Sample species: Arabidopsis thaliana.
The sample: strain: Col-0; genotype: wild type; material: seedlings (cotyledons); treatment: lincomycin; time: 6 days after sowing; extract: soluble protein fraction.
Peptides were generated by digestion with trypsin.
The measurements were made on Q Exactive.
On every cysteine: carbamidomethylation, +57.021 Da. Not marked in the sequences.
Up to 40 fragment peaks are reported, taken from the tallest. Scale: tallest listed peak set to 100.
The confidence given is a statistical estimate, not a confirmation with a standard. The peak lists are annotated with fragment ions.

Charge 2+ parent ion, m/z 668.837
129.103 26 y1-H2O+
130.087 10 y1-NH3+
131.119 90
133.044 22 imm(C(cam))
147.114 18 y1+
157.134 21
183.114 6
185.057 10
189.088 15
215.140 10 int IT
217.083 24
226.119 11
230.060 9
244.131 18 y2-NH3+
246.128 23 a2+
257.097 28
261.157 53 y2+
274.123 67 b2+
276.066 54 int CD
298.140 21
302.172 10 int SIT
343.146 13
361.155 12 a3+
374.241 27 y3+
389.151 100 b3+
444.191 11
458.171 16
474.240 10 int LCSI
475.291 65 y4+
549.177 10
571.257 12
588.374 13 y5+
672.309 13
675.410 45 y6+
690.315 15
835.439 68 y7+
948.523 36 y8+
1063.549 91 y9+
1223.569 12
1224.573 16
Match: LCDLCSITLNK (very strong, 99%)
Calculated monoisotopic mass: 1335.6527 Da | Explained intensity: 69% | Bond coverage: 9 of 10 | Neutral mass: 1335.659 Da